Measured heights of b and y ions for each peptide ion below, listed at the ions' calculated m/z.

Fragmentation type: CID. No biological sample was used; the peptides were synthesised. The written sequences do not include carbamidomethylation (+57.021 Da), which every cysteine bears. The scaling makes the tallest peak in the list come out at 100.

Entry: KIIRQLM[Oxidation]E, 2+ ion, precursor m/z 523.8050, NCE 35
1. 242.186 ... 7 "b2"
2. 295.096 ... 21 "y2"
3. 355.270 ... 5 "b3"
4. 376.761 ... 7 "b6(2+)"
5. 403.215 ... 2 "y6(2+)"
6. 408.180 ... 6 "y3"
7. 450.278 ... 85 "b7(2+)"
8. 459.758 ... 24 "y7(2+)"
9. 511.371 ... 14 "b4"
10. 536.238 ... 2 "y4"
11. 639.430 ... 8 "b5"
12. 692.340 ... 27 "y5"
13. 752.514 ... 40 "b6"
14. 805.424 ... 100 "y6"
15. 899.549 ... 32 "b7"
16. 918.508 ... 72 "y7"

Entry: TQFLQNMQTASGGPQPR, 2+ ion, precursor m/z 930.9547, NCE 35
1. 272.172 ... 10 "y2"
2. 377.182 ... 14 "b3"
3. 400.230 ... 1 "y3"
4. 490.266 ... 9 "b4"
5. 497.283 ... 20 "y4"
6. 554.305 ... 31 "y5"
7. 611.326 ... 60 "y6"
8. 618.325 ... 12 "b5"
9. 622.296 ... 1 "y12(2+)"
10. 686.325 ... 4 "y13(2+)"
11. 698.358 ... 100 "y7"
12. 732.367 ... 7 "b6"
13. 742.867 ... 4 "y14(2+)"
14. 769.395 ... 43 "y8"
15. 816.402 ... 43 "y15(2+)"
16. 863.408 ... 22 "b7"
17. 870.443 ... 61 "y9"
18. 880.431 ... 2 "y16(2+)"
19. 991.467 ... 13 "b8"
20. 998.501 ... 60 "y10"
21. 1092.514 ... 11 "b9"
22. 1129.542 ... 39 "y11"
23. 1163.551 ... 23 "b10"
24. 1243.585 ... 60 "y12"
25. 1250.583 ... 14 "b11"
26. 1307.605 ... 7 "b12"
27. 1364.626 ... 9 "b13"
28. 1371.643 ... 39 "y13"
29. 1484.727 ... 14 "y14"
30. 1589.738 ... 20 "b15"
31. 1631.796 ... 8 "y15"
32. 1686.790 ... 1 "b16"

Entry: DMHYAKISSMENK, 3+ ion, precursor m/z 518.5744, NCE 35
1. 247.075 ... 3 "b2"
2. 261.156 ... 41 "y2"
3. 304.639 ... 3 "y5(2+)"
4. 348.155 ... 5 "y6(2+)"
5. 373.668 ... 10 "b6(2+)"
6. 384.134 ... 30 "b3"
7. 390.198 ... 11 "y3"
8. 404.697 ... 11 "y7(2+)"
9. 430.210 ... 44 "b7(2+)"
10. 468.745 ... 21 "y8(2+)"
11. 473.726 ... 16 "b8(2+)"
12. 504.263 ... 34 "y9(2+)"
13. 547.197 ... 16 "b4"
14. 582.762 ... 5 "b10(2+)"
15. 585.795 ... 92 "y10(2+)"
16. 608.271 ... 34 "y5"
17. 618.234 ... 30 "b5"
18. 647.284 ... 54 "b11(2+)"
19. 654.324 ... 100 "y11(2+)"
20. 695.303 ... 87 "y6"
21. 704.305 ... 18 "b12(2+)"
22. 719.844 ... 10 "y12(2+)"
23. 746.329 ... 31 "b6"
24. 808.387 ... 18 "y7"
25. 859.413 ... 5 "b7"
26. 1007.519 ... 2 "y9"

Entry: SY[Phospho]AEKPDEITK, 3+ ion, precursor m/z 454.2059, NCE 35
1. 147.113 ... 7 "y1"
2. 245.647 ... 2 "y4(2+)"
3. 248.160 ... 4 "y2"
4. 303.161 ... 28 "y5(2+)"
5. 330.125 ... 4 "b5(2+)"
6. 331.069 ... 28 "b2"
7. 351.687 ... 42 "y6(2+)"
8. 361.245 ... 8 "y3"
9. 378.652 ... 7 "b6(2+)"
10. 402.106 ... 16 "b3"
11. 415.735 ... 26 "y7(2+)"
12. 436.165 ... 60 "b7(2+)"
13. 480.256 ... 3 "y8(2+)"
14. 490.287 ... 10 "y4"
15. 500.687 ... 5 "b8(2+)"
16. 515.774 ... 100 "y9(2+)"
17. 531.149 ... 19 "b4"
18. 557.229 ... 35 "b9(2+)"
19. 605.314 ... 7 "y5"
20. 607.753 ... 20 "b10(2+)"
21. 637.289 ... 35 "y10(2+)"
22. 659.244 ... 4 "b5"
23. 702.367 ... 32 "y6"
24. 830.462 ... 3 "y7"
25. 871.323 ... 1 "b7"
26. 1000.366 ... 3 "b8"
27. 1113.450 ... 1 "b9"

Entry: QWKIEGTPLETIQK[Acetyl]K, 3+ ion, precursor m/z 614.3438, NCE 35
1. 279.684 ... 2 "y4(2+)"
2. 315.145 ... 3 "b2"
3. 317.218 ... 10 "y2"
4. 330.208 ... 5 "y5(2+)"
5. 343.187 ... 4 "b5(2+)"
6. 371.698 ... 1 "b6(2+)"
7. 394.729 ... 8 "y6(2+)"
8. 422.222 ... 5 "b7(2+)"
9. 443.240 ... 2 "b3"
10. 445.277 ... 43 "y3"
11. 451.271 ... 1 "y7(2+)"
12. 470.748 ... 7 "b8(2+)"
13. 499.798 ... 100 "y8(2+)"
14. 527.290 ... 20 "b9(2+)"
15. 550.322 ... 5 "y9(2+)"
16. 556.324 ... 3 "b4"
17. 558.361 ... 33 "y4"
18. 578.832 ... 15 "y10(2+)"
19. 591.811 ... 26 "b10(2+)"
20. 642.335 ... 16 "b11(2+)"
21. 643.354 ... 4 "y11(2+)"
22. 659.409 ... 51 "y5"
23. 685.367 ... 7 "b5"
24. 698.877 ... 16 "b12(2+)"
25. 699.896 ... 5 "y12(2+)"
26. 742.388 ... 6 "b6"
27. 762.906 ... 7 "b13(2+)"
28. 763.943 ... 9 "y13(2+)"
29. 788.451 ... 40 "y6"
30. 843.436 ... 30 "b7"
31. 847.959 ... 16 "b14(2+)"
32. 856.983 ... 3 "y14(2+)"
33. 901.535 ... 7 "y7"
34. 998.588 ... 13 "y8"
35. 1053.573 ... 4 "b9"
36. 1099.636 ... 1 "y9"
37. 1182.615 ... 2 "b10"